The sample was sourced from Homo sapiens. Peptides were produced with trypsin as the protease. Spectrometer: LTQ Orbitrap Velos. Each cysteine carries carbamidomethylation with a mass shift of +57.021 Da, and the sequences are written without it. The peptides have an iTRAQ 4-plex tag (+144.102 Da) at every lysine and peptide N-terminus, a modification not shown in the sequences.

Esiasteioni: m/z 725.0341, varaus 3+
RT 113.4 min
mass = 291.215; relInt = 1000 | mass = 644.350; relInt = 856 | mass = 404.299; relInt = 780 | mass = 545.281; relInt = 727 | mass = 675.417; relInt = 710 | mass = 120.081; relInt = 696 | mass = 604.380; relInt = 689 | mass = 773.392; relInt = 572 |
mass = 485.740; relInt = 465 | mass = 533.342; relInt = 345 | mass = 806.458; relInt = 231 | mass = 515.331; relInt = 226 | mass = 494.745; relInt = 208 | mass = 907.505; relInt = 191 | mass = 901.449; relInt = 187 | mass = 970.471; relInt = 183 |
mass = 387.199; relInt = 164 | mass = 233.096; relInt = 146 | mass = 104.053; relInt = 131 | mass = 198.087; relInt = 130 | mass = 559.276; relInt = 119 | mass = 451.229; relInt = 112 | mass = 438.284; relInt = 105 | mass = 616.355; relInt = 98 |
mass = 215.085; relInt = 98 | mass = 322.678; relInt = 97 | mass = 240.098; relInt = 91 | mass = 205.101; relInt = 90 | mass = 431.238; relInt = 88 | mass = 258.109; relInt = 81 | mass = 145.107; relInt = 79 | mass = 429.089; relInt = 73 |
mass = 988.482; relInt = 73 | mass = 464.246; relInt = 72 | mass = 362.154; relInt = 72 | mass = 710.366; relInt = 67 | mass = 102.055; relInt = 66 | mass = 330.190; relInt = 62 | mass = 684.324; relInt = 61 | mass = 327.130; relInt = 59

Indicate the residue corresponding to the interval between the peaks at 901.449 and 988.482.
With a residue mass of 87.032, serine (S) matches the gap of 87.033.

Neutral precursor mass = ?
Applying (m/z − 1.00728) × 3 yields 2172.080 Da.

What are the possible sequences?
NATNVEQSFMTMAAEIK
P(correct): 99%
Not ruled out: none in contention

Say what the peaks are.
102.055 (E immonium), 104.053 (M immonium), 120.081 (F immonium), 205.101 (int. MT-28), 215.085 (int. MT-18), 233.096 (int. MT), 240.098 (int. EQ-18), 258.109 (int. EQ), 291.215 (y1), 330.190 (b2), 404.299 (y2), 431.238 (b3), 515.331 (y3-18), 533.342 (y3), 545.281 (b4), 604.380 (y4), 616.355 (a5), 644.350 (b5), 675.417 (y5), 773.392 (b6), 806.458 (y6), 901.449 (b7), 907.505 (y7), 970.471 (b8-18), 988.482 (b8)

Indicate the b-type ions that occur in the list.
b2, b3, b4, b5, b6, b7 and b8.

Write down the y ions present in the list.
y1, y2, y3, y4, y5, y6 and y7.

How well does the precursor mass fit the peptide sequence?
m/z calculated: 725.0339. Resulting error: +0.3 ppm.

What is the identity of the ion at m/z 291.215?
The ion observed at m/z 291.215 is y1. It represents the last residue (K), charge 1+.